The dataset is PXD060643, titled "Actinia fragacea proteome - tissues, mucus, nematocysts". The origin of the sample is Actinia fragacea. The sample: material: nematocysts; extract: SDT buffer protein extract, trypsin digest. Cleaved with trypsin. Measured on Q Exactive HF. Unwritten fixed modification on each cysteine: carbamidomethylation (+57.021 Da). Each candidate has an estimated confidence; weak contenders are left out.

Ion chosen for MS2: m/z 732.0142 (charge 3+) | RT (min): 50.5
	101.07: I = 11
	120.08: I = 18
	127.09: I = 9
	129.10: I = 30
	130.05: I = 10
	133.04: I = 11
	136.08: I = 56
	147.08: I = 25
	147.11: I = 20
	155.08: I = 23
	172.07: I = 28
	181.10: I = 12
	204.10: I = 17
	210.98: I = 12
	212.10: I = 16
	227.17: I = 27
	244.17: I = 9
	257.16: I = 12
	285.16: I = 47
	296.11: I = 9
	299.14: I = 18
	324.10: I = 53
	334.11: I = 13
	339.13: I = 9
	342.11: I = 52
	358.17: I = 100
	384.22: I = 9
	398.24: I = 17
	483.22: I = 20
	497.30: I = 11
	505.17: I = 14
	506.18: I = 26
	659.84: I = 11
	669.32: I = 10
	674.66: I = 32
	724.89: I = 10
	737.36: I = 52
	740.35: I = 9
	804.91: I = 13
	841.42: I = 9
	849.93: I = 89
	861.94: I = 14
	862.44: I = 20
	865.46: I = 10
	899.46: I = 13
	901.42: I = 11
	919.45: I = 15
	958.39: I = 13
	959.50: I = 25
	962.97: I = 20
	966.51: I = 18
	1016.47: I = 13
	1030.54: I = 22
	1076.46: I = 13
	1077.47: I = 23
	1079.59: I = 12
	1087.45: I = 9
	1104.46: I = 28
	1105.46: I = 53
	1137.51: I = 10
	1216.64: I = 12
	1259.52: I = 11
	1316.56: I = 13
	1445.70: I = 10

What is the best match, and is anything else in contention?
DGPSDNCIQQLTKPYACVK
How sure: confident, 99%

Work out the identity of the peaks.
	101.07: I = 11 imm Q
	120.08: I = 18 ?
	127.09: I = 9 ?
	129.10: I = 30 y1-H2O
	130.05: I = 10 ?
	133.04: I = 11 imm C(cam)
	136.08: I = 56 imm Y
	147.08: I = 25 ?
	147.11: I = 20 y1
	155.08: I = 23 ?
	172.07: I = 28 ?
	181.10: I = 12 ?
	204.10: I = 17 ?
	210.98: I = 12 ?
	212.10: I = 16 ?
	227.17: I = 27 ?
	244.17: I = 9 ?
	257.16: I = 12 ?
	285.16: I = 47 ?
	296.11: I = 9 ?
	299.14: I = 18 ?
	324.10: I = 53 ?
	334.11: I = 13 ?
	339.13: I = 9 b4-H2O
	342.11: I = 52 ?
	358.17: I = 100 ?
	384.22: I = 9 ?
	398.24: I = 17 ?
	483.22: I = 20 ?
	497.30: I = 11 ?
	505.17: I = 14 ?
	506.18: I = 26 ?
	659.84: I = 11 y11-NH3 2+
	669.32: I = 10 ?
	674.66: I = 32 y17 3+
	724.89: I = 10 y12 2+
	737.36: I = 52 y6
	740.35: I = 9 ?
	804.91: I = 13 y13 2+
	841.42: I = 9 ?
	849.93: I = 89 ?
	861.94: I = 14 y14 2+
	862.44: I = 20 y14 2+ M+1
	865.46: I = 10 y7
	899.46: I = 13 ?
	901.42: I = 11 ?
	919.45: I = 15 y15 2+
	958.39: I = 13 ?
	959.50: I = 25 ?
	962.97: I = 20 y16 2+
	966.51: I = 18 y8
	1016.47: I = 13 ?
	1030.54: I = 22 ?
	1076.46: I = 13 ?
	1077.47: I = 23 ?
	1079.59: I = 12 y9
	1087.45: I = 9 ?
	1104.46: I = 28 ?
	1105.46: I = 53 ?
	1137.51: I = 10 ?
	1216.64: I = 12 ?
	1259.52: I = 11 ?
	1316.56: I = 13 ?
	1445.70: I = 10 ?
Likely interfering peptide: GNILVPGVNDSVAPVTEEEKK (3+, m/z 732.39): b2 172.07, b3 285.16, b4 398.24, b5 497.30, y8 959.50, y9 1030.54, y11 1216.64, y13 1445.70